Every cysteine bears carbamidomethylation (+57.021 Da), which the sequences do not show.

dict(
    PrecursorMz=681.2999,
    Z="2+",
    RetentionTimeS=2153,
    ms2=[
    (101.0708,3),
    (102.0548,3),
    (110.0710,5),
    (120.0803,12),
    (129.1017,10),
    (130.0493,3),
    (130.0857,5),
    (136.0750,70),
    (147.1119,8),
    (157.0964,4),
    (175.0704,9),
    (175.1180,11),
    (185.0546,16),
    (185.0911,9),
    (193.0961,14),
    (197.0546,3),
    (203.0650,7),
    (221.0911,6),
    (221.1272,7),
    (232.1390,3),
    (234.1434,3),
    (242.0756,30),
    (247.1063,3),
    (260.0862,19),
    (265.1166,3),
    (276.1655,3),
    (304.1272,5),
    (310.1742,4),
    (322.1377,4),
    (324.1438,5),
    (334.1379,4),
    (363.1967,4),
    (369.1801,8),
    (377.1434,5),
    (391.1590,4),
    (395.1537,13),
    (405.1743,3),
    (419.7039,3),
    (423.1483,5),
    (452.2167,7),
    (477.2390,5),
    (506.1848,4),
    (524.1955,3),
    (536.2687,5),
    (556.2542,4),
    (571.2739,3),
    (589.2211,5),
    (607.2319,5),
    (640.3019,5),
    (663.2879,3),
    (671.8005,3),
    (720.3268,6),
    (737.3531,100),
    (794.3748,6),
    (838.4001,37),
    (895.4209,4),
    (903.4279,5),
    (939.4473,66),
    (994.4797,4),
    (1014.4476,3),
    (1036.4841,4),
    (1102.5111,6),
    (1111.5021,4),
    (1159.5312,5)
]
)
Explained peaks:
y1 +R: 175.1180
y2 +T: 276.1655
y3 +S: 363.1967
y4 +N: 477.2390
y5 +Y: 640.3019
y6 +P: 737.3531
y6^2+: 369.1801
y7 +T: 838.4001
y7^2+: 419.7039
y8 +T: 939.4473
y9 +Y: 1102.5111
y10 +G: 1159.5312
b2 +DS: 203.0650
b3 +G: 260.0862
b4 +Y: 423.1483
b5 +T: 524.1955
y6-NH3: 720.3268
b2-H2O: 185.0546
b3-H2O: 242.0756
b5-H2O: 506.1848
b6-H2O: 607.2319
a2: 175.0704
a4: 395.1537
internal-GY-CO: 193.0961
internal-GY: 221.0911
internal-YT-H2O: 247.1063
internal-YT: 265.1166
internal-GYT-H2O: 304.1272
internal-GYT: 322.1377
Y immonium: 136.0750
Candidate sequences:
- DSGYTTPYNSTR 99%
Mods: none; Formula: C57H84N16O23; Share of listed intensity explained: 75%; Backbone bonds with an ion: 10 of 11; From protein: Envoplakin a (evpla, A0A671YGU6); Location: 1976-1987; Precursor neutral mass: 1360.585 Da; Order not fixed by the main ion series: D1-S2

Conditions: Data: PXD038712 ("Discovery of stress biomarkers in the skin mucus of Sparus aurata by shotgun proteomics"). The sample under study is from Sparus aurata. The proteins had been digested by trypsin. Mass spectrometer: Q Exactive.